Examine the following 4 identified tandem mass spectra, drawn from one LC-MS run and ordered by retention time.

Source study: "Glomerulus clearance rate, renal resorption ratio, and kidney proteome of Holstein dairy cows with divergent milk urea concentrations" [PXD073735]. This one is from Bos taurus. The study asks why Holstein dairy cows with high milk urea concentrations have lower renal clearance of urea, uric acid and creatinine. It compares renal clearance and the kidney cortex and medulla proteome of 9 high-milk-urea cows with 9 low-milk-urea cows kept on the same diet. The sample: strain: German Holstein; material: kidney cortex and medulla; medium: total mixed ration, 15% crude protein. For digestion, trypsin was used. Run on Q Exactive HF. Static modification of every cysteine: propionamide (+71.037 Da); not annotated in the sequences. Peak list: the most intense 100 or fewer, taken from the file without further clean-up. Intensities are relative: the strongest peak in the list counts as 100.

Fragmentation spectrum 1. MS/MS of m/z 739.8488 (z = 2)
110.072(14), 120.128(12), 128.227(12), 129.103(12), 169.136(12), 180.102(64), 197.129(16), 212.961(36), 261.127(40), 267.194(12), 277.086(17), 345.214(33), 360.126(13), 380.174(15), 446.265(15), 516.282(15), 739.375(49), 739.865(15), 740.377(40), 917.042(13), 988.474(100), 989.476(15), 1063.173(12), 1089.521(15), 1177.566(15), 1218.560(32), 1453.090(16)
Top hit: LM[+15.9949]ETPANEMTPTK (prob. 0.90)
Matched intensity: 45%
From protein: Cytosol aminopeptidase (LAP3, P00727)
Neutral mass: 1477.683 Da
Explained peaks: 129.103 is y1-H2O, 197.129 is b2-CH4SO, 261.127 is b2, 277.086 is internal M[+15.9949]E, 345.214 is y3, 446.265 is y4, 988.474 is y9, 989.476 is y9 13C, 1089.521 is y10, 1218.560 is y11

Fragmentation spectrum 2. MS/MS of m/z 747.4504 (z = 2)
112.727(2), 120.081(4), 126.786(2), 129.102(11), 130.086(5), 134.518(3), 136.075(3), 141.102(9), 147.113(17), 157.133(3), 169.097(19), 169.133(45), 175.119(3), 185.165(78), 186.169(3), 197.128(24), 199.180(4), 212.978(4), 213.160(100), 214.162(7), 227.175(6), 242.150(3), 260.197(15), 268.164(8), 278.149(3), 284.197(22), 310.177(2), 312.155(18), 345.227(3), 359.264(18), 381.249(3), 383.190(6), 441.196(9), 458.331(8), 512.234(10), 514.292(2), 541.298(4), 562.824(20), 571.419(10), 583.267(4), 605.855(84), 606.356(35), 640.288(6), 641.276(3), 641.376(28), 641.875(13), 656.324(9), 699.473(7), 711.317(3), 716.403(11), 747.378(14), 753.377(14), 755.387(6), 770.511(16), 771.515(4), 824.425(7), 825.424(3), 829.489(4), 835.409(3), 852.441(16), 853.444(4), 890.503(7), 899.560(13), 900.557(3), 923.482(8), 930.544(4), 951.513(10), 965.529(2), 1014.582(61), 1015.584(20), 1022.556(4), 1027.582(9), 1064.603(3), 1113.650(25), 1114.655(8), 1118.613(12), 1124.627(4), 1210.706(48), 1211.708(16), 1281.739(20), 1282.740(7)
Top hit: VIAPVDEAQLVVLK (prob. 0.99)
Matched intensity: 81%
Neutral mass: 1492.886 Da
Explained peaks: 129.102 is y1-H2O, 130.086 is y1-NH3, 141.102 is internal AP-CO, 147.113 is y1, 169.097 is internal AP, 169.133 is internal PV-CO, 185.165 is a2, 186.169 is a2 13C, 197.128 is internal PV, 213.160 is b2, 214.162 is b2 13C, 242.150 is internal QL, 260.197 is y2, 268.164 is internal APV, 284.197 is b3, 312.155 is internal PVD, 359.264 is y3, 381.249 is b4, 383.190 is internal APVD, 441.196 is internal PVDE, 458.331 is y4, 512.234 is internal PVDEA, 571.419 is y5, 605.855 is y11++, 606.356 is y11++ 13C, 640.288 is internal PVDEAQ, 641.376 is y12++, 641.875 is y12++ 13C, 699.473 is y6, 770.511 is y7, 771.515 is y7 13C, 899.560 is y8, 900.557 is y8 13C, 923.482 is b9, 1014.582 is y9, 1015.584 is y9 13C, 1113.650 is y10, 1114.655 is y10 13C, 1118.613 is b11-NH3, 1210.706 is y11, 1211.708 is y11 13C, 1281.739 is y12, 1282.740 is y12 13C
Looks chimeric with: LLIQVGHEPMPPTIGTNVLGR, 3+, precursor 748.08. Ions: 175.119 is y1, 227.175 is b2, 716.403 is y7, 829.489 is y8, 890.503 is b8, 1027.582 is y10

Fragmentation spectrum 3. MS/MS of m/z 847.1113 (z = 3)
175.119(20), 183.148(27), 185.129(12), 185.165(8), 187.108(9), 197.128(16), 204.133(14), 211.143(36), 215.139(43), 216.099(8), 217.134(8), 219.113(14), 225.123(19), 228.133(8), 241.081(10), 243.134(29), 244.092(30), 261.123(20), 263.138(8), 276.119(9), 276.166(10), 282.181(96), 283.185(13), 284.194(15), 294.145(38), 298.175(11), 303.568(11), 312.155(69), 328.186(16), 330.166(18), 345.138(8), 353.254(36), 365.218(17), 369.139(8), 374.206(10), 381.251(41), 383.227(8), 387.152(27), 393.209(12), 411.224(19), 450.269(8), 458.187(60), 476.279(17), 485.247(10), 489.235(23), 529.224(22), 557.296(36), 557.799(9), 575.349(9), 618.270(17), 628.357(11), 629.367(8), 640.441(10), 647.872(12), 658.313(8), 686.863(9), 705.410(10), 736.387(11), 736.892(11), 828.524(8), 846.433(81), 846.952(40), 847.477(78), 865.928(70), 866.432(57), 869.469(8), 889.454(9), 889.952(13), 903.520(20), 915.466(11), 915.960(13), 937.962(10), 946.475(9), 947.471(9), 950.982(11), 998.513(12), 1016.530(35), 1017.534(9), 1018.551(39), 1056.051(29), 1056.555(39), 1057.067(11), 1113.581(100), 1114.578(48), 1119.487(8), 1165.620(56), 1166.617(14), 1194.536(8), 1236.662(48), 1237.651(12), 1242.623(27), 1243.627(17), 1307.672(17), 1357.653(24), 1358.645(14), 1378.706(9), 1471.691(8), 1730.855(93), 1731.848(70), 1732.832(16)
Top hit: ELSVPLAVPYLDEPPSPLHFYR (prob. 0.99)
Matched intensity: 50%
From protein: Bifunctional peptidase and (3S)-lysyl hydroxylase JMJD7 (JMJD7, A0A3Q1M6T2)
Neutral mass: 2538.312 Da
Explained peaks: 175.119 is y1, 215.139 is a2, 225.123 is b2-H2O, 243.134 is b2, 282.181 is internal PLA, 283.185 is internal PLA 13C, 284.194 is internal LAV, 298.175 is internal SPL, 312.155 is b3-H2O, 330.166 is b3, 374.206 is internal PYL, 381.251 is internal VPLA, 411.224 is b4-H2O, 485.247 is y3, 489.235 is internal PYLD, 557.296 is y9++, 557.799 is y9++ 13C, 865.928 is y14++, 866.432 is y14++ 13C, 915.466 is y15++, 915.960 is y15++ 13C, 950.982 is y16++, 998.513 is y8-H2O, 1016.530 is y8, 1017.534 is y8 13C, 1056.051 is y18++, 1056.555 is y18++ 13C, 1113.581 is y9, 1114.578 is y9 13C, 1242.623 is y10, 1243.627 is y10 13C, 1357.653 is y11, 1358.645 is y11 13C, 1730.855 is y14, 1731.848 is y14 13C

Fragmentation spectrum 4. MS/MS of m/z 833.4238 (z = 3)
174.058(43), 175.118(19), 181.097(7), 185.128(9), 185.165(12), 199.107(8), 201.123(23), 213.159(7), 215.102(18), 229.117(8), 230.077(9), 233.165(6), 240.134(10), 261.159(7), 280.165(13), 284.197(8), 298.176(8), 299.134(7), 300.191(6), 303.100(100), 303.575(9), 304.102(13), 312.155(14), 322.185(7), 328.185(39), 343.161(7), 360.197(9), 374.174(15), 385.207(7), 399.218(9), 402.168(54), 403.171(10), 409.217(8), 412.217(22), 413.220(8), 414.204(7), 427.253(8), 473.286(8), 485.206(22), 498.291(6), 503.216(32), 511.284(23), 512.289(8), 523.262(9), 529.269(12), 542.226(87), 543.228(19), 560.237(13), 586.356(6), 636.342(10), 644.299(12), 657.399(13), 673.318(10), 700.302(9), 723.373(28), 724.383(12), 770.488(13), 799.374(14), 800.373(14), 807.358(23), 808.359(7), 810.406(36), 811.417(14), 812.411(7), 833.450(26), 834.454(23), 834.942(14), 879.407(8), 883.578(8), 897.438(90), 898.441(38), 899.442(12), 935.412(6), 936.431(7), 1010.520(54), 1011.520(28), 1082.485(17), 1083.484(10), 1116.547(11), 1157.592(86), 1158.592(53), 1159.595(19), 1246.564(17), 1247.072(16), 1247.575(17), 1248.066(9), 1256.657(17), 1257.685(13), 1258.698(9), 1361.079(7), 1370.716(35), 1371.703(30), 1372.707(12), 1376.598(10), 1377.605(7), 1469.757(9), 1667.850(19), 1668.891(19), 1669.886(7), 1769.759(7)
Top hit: [+42.0106]-MEVTGLSAPTVNVFISSSLNSFR (prob. 0.99)
Matched intensity: 64%
From protein: Tubulin-folding cofactor B (TBCB, Q5E951)
Neutral mass: 2497.250 Da
Explained peaks: 174.058 is b1, 175.118 is y1, 181.097 is internal PT-H2O, 199.107 is internal PT, 201.123 is internal VT, 229.117 is internal EV, 233.165 is internal FI-CO, 261.159 is internal FI, 280.165 is internal PTV-H2O, 298.176 is internal PTV, 303.100 is b2, 304.102 is b2 13C, 322.185 is y2, 374.174 is a3, 402.168 is b3, 403.171 is b3 13C, 409.217 is y3, 412.217 is internal PTVN, 413.220 is internal PTVN 13C, 485.206 is b4-H2O, 503.216 is b4, 511.284 is internal PTVNV, 512.289 is internal PTVNV 13C, 523.262 is y4, 542.226 is b5-H2O, 543.228 is b5-H2O 13C, 560.237 is b5, 636.342 is y5, 673.318 is b6, 723.373 is y6, 724.383 is y6 13C, 810.406 is y7, 811.417 is y7 13C, 897.438 is y8, 898.441 is y8 13C, 899.442 is y8 13C2, 1010.520 is y9, 1011.520 is y9 13C, 1157.592 is y10, 1158.592 is y10 13C, 1159.595 is y10 13C2, 1256.657 is y11, 1370.716 is y12, 1469.757 is y13, 1667.850 is y15